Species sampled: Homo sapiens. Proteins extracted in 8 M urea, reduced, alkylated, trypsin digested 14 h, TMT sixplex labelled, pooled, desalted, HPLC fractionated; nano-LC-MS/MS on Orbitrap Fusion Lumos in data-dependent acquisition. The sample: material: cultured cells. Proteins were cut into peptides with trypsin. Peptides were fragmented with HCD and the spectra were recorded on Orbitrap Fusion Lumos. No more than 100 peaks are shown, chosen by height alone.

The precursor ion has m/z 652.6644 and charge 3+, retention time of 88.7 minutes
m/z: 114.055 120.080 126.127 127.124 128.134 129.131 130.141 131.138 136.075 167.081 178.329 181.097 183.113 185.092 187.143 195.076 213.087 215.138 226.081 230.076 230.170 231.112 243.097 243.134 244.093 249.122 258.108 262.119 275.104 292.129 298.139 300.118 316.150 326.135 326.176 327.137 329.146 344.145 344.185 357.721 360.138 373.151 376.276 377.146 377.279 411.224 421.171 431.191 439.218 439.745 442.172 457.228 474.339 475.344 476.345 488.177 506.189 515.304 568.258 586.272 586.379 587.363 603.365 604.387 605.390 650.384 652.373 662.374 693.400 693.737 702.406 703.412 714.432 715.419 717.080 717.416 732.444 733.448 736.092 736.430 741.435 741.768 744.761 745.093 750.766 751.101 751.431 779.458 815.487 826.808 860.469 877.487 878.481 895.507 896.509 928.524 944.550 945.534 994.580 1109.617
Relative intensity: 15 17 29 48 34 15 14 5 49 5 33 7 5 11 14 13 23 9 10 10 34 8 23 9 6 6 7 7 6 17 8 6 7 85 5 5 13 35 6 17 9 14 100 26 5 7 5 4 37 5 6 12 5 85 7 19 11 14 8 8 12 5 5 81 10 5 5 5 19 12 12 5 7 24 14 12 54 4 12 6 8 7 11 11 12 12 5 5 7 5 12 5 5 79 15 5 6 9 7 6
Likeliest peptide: [Acetyl]-AETLEFNDVYQEVK[TMT6plex] (confidence 99%)
Mods: acetylation on the N-terminus and a TMT 6/10/11-plex tag on K14
Calculated monoisotopic mass: 1954.9727 Da
Mass error: -0.7 ppm
Protein match: FACT complex subunit SSRP1 (SSRP1, Q08945)
Protein's organism: Homo sapiens
Measured neutral mass: 1954.971 Da
Order taken from the database: F6-D8
Peaks accounted for:
376.276 → y(1)
475.344 → y(2)
326.135 → b(3)-H2O
604.387 → y(3)
895.507 → y(5)
732.444 → y(4)
136.075 → Imm-Y
127.124 → reporter ion
439.218 → b(4)-H2O
344.145 → b(3)
128.134 → reporter ion
230.170 → intact tag
126.127 → reporter ion
377.146 → int. FND
715.419 → y(4)-NH3
243.097 → b(2)
292.129 → int. YQ
120.080 → Imm-F
357.721 → y(4)-H2O++
129.131 → reporter ion
114.055 → b(1)
896.509 → y(5) 13C
130.141 → reporter ion
187.143 → int. TL-CO
329.146 → int. NDV
586.379 → y(3)-H2O
457.228 → b(4)
506.189 → int. EFND
230.076 → int. ND
605.390 → y(3) 13C
243.134 → int. LE
215.138 → int. TL
568.258 → b(5)-H2O
586.272 → b(5)
316.150 → a(3)
262.119 → int. FN
258.108 → int. QE
994.580 → y(6)
476.345 → y(2) 13C
714.432 → y(4)-H2O
587.363 → y(3)-NH3
377.279 → y(1) 13C
421.171 → int. YQE
131.138 → reporter ion
439.745 → y(5)-NH3++
878.481 → y(5)-NH3
327.137 → b(3)-H2O 13C
733.448 → y(4) 13C